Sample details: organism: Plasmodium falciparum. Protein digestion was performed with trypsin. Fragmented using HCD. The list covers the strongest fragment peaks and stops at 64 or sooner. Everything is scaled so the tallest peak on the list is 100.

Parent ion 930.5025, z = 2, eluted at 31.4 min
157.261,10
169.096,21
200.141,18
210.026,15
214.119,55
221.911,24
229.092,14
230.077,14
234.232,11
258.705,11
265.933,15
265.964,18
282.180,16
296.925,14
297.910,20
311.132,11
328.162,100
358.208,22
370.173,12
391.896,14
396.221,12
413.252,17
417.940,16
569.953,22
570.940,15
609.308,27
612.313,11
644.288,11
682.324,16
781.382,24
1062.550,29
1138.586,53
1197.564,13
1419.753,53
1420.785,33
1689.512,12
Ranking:
- VNNIPAIPNENINVPNK (90%)
Modifications: none
Monoisotopic mass: 1858.9901 Da
Error: +0.2 ppm
Share of listed intensity explained: 48%
Bonds covered: 6 of 16
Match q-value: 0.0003
Precursor neutral mass: 1858.990 Da
Stretches of unproven order: V1-N2, P5-I7, P8-E10, N11-V14, P15-K17
Identified fragments: 169.096 = PA internal; 214.119 = b2; 229.092 = NN internal; 282.180 = IPA internal; 311.132 = b3-NH3; 328.162 = b3; 358.208 = y3; 396.221 = NIPA internal; 1062.550 = b10; 1138.586 = y10; 1419.753 = y13